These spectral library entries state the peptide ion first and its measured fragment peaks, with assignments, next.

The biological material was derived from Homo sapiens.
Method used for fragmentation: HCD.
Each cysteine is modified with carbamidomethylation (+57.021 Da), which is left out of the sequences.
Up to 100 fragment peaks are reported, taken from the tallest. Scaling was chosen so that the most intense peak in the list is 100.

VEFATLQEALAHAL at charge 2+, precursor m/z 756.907
(110.071 18) = imm H
(120.081 47) = imm F
(129.102 7)
(130.086 4)
(141.102 5)
(147.113 7)
(169.097 10)
(169.133 9)
(171.112 4)
(173.092 5) = int. AT
(181.109 4) = int. AH-CO
(183.113 4)
(187.144 5) = int. TL-CO
(191.117 8) = int. FA-CO
(197.128 11) = int. TL-H2O
(201.087 5) = int. EA
(201.123 53) = a2
(209.103 18) = int. AH
(209.127 4)
(215.138 7) = int. TL
(219.113 13) = int. FA
(227.139 2)
(229.118 100) = b2
(249.123 4) = int. EF-CO
(255.134 5)
(260.196 2)
(268.166 7)
(277.118 6) = int. EF
(280.140 6) = int. AHA
(296.196 11)
(298.141 7)
(300.152 4)
(302.151 13) = int. FAT-H2O
(314.206 5)
(320.161 12) = int. FAT
(322.186 7) = y3-H2O
(331.166 5)
(340.198 33) = y3
(348.154 7) = int. EFA
(370.161 5)
(376.187 29) = b3
(393.224 8) = y4-H2O
(397.208 4)
(411.234 22) = y4
(413.182 9)
(415.233 6)
(419.229 2) = a4
(427.181 7)
(431.192 8)
(447.221 7) = b4
(449.203 4) = int. EFAT
(464.261 4)
(499.199 4)
(522.265 5)
(524.321 16) = y5
(526.255 10)
(530.263 10) = b5-H2O
(533.281 2)
(543.284 3)
(544.268 7)
(548.273 2) = b5
(562.284 2)
(593.303 7)
(595.357 16) = y6
(626.324 2)
(633.844 6) = y12-H2O^2
(643.349 7) = b6-H2O
(650.320 5)
(661.352 4) = b6
(672.426 5)
(705.917 8)
(706.413 12)
(721.365 7)
(724.399 20) = y7
(727.393 5)
(739.396 2)
(772.496 7)
(834.447 11) = y8-H2O
(835.430 21) = y8-NH3
(852.457 25) = y8
(864.449 5)
(884.584 4)
(885.581 6)
(898.427 4)
(899.428 5)
(935.492 9)
(965.540 25) = y9
(984.643 5)
(1006.529 6)
(1066.588 32) = y10
(1068.569 6)
(1113.700 4)
(1137.631 16) = y11
(1153.601 2)
(1242.719 5)
(1243.733 6)
(1284.694 17) = y12
(1286.682 5)
(1313.782 7)
(1314.765 5)
Posterior probability: 99%